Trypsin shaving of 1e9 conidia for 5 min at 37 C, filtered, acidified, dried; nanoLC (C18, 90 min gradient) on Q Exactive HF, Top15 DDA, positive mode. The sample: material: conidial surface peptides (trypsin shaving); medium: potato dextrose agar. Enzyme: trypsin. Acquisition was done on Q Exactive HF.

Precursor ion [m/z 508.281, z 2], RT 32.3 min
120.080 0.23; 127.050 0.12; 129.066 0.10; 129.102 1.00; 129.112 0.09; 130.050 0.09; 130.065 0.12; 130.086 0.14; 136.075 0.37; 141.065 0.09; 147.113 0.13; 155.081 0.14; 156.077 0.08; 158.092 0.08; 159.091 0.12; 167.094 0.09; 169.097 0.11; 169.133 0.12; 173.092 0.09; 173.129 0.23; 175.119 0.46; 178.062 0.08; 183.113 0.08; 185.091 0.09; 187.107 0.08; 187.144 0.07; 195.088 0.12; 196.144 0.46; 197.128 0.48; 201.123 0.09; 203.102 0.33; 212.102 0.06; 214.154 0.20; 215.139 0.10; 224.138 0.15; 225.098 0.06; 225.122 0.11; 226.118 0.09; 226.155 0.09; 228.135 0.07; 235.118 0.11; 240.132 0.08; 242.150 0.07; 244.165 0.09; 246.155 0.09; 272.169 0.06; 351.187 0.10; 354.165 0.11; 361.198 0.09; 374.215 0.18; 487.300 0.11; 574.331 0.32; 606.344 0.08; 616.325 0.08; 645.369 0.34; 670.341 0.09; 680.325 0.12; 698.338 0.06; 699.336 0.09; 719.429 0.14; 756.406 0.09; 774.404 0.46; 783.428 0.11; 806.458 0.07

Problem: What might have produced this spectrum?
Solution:
1. QLEASIQAR, 0.99

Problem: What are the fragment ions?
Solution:
129.112,immonium R
158.092,y(1)-NH3
175.119,y(1)
214.154,a(2)
224.138,b(2)-H2O
225.122,b(2)-NH3
242.150,b(2)
246.155,y(2)
354.165,b(3)-NH3
374.215,y(3)
487.300,y(4)
574.331,y(5)
645.369,y(6)
756.406,y(7)-H2O
774.404,y(7)

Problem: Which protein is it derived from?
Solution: Polyadenylate-binding protein, cytoplasmic and nuclear (pab1, Q4WK03, Aspergillus fumigatus), residues 467 to 475 (shared; other genes: 5).